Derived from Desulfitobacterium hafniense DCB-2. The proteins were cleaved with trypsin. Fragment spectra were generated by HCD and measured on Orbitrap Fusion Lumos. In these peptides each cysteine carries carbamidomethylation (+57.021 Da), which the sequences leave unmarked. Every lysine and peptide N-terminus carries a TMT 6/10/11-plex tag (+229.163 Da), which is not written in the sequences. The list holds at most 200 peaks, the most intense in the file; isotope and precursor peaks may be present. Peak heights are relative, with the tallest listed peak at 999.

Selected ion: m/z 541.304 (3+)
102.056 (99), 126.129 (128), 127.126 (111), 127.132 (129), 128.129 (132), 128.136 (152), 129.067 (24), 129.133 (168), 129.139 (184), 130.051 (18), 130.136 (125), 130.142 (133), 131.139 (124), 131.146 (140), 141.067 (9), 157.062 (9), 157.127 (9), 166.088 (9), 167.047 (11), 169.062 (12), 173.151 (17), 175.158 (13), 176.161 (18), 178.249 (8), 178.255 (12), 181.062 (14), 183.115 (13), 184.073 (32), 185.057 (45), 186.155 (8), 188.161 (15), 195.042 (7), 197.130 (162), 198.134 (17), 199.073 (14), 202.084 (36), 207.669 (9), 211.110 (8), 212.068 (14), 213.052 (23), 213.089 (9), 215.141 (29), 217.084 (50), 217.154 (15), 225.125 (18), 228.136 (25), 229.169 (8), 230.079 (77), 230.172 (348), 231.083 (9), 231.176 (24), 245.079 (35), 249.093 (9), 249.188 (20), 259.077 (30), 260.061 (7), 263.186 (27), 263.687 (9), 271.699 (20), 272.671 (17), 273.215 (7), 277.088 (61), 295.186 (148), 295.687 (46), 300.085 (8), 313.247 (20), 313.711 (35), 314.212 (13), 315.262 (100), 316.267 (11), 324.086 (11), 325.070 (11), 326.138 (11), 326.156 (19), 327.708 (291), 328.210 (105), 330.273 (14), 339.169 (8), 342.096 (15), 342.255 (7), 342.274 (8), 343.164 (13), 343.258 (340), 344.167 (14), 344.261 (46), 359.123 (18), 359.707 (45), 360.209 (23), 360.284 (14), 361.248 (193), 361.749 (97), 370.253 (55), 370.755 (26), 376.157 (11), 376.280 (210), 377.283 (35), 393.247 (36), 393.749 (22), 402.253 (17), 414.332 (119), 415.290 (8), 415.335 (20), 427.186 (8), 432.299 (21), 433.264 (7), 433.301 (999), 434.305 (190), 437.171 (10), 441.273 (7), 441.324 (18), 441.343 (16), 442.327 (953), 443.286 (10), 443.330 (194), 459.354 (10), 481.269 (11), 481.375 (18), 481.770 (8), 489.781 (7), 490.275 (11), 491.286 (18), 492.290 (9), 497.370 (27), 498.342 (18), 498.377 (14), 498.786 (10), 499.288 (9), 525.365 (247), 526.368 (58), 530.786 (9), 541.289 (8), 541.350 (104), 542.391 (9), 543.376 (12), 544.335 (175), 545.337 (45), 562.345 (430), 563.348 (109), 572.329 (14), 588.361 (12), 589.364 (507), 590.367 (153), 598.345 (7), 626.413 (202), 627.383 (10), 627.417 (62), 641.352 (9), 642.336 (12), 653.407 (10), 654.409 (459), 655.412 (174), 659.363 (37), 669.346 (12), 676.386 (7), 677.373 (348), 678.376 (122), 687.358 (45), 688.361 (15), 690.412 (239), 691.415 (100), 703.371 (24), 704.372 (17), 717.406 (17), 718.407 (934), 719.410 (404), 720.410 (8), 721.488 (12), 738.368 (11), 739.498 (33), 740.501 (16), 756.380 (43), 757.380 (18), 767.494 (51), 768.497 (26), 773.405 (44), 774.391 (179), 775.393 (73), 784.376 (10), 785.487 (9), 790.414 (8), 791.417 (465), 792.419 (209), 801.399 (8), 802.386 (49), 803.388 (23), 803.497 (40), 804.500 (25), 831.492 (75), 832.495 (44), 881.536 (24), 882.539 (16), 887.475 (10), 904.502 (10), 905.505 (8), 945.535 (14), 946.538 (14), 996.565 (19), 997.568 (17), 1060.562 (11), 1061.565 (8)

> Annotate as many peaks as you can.
  376.280 y(1)
  433.301 y(2)
  217.154 y(2)(2+)
  562.345 y(3)
  677.373 y(4)
  791.417 y(5)
  904.502 y(6)
  343.258 b(1)
  442.327 b(2)
  589.364 b(3)
  718.407 b(4)
  831.492 b(5)
  945.535 b(6)
  1060.562 b(7)
  415.290 y(2)-H2O
  544.335 y(3)-H2O
  272.671 y(3)-H2O(2+)
  659.363 y(4)-H2O
  773.405 y(5)-H2O
  774.391 y(5)-NH3
  887.475 y(6)-NH3
  525.365 b(3)-CH4SO
  654.409 b(4)-CH4SO
  767.494 b(5)-CH4SO
  881.536 b(6)-CH4SO
  996.565 b(7)-CH4SO
  315.262 a(1)
  414.332 a(2)
  690.412 a(4)
  803.497 a(5)
  202.084 internal ND-CO
  217.084 internal DE-CO
  228.136 internal IN
  230.079 internal ND
  245.079 internal DE
  249.093 internal M(+15.99)E-CO
  259.077 internal M(+15.99)E-H2O
  277.088 internal M(+15.99)E
  343.164 internal IND
  359.123 internal NDE
  376.157 internal VM(+15.99)E
  102.056 imm. E
  230.172 tag ion
  126.129 reporter ion
  127.126 reporter ion
  127.132 reporter ion
  128.129 reporter ion
  128.136 reporter ion
  129.133 reporter ion
  129.139 reporter ion
  130.136 reporter ion
  130.142 reporter ion
  131.139 reporter ion
  131.146 reporter ion
  231.083 internal ND+i
  231.176 tag ion+i
  316.267 a(1)+i
  344.261 b(1)+i
  377.283 y(1)+i
  415.335 a(2)+i
  434.305 y(2)+i
  443.330 b(2)+i
  526.368 b(3)-CH4SO+i
  545.337 y(3)-H2O+i
  563.348 y(3)+i
  590.367 b(3)+i
  655.412 b(4)-CH4SO+i
  678.376 y(4)+i
  691.415 a(4)+i
  719.410 b(4)+i
  720.410 b(4)+2i
  768.497 b(5)-CH4SO+i
  775.393 y(5)-NH3+i
  792.419 y(5)+i
  804.500 a(5)+i
  832.495 b(5)+i
  882.539 b(6)-CH4SO+i
  905.505 y(6)+i
  946.538 b(6)+i
  997.568 b(7)-CH4SO+i
  1061.565 b(7)+i

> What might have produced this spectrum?
LVM(+15.99)EINDEGK - high

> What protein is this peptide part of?
FMN-binding domain protein (Dhaf_3775, B8FRN1), residues 59 to 68.

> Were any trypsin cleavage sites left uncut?
None.

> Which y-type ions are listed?
y1, y2, y3, y4, y5 and y6.

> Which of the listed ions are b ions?
b1, b2, b3, b4, b5, b6 and b7.